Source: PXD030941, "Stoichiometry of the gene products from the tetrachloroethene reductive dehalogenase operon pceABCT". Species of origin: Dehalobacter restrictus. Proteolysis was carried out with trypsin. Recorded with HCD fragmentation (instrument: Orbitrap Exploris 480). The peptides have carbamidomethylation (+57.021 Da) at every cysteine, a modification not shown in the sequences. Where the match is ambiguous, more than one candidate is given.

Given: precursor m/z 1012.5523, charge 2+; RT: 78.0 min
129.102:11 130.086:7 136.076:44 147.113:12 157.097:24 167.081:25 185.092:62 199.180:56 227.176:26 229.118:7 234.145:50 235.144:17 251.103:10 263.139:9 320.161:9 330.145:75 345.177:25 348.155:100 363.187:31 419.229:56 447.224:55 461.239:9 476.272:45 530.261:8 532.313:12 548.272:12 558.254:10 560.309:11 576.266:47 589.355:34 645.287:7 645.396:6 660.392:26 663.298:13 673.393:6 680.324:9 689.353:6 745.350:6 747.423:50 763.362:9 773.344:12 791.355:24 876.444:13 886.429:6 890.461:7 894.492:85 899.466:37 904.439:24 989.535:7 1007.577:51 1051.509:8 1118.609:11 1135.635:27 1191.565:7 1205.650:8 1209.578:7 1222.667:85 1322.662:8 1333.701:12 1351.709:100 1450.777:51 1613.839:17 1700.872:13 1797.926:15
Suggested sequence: LLPSYVESQIFSALLESK
Match probability: 99%
Modified residues: none; Chemical formula: C94H150N20O29; Precursor mass error: +1.1 ppm; Backbone bonds with an ion: 16 of 17; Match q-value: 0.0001; Source protein: ATP synthase gamma chain (atpG, A0A857DMZ6); Location: 213-230; Species: Dehalobacter restrictus; Order not shown by the fragments: none
Peak assignments: {"y1": 147.113, "y2": 234.145, "y3": 363.187, "y4": 476.272, "y5": 589.355, "y6": 660.392, "y7": 747.423, "y8": 894.492, "y9": 1007.577, "y10": 1135.635, "y11": 1222.667, "y12": 1351.709, "y13": 1450.777, "y14": 1613.839, "y15": 1700.872, "y16": 1797.926, "y16²⁺": 899.466, "b2": 227.176, "b6": 673.393, "y1-H2O": 129.102, "y1-NH3": 130.086, "y3-H2O": 345.177, "y10-NH3": 1118.609, "y11-NH3": 1205.650, "y12-H2O": 1333.701, "y16-H2O²⁺": 890.461, "a2": 199.180, "a6": 645.396, "int PS-CO": 157.097, "int PS-H2O": 167.081, "int PS": 185.092, "int VE": 229.118, "int YV-CO": 235.144, "int SY": 251.103, "int YV": 263.139, "int PSY-H2O": 330.145, "int PSY": 348.155, "int IFSA": 419.229, "int PSYV": 447.224, "int LPSY": 461.239, "int PSYVE": 576.266, "int PSYVES": 663.298, "imm. Y": 136.076}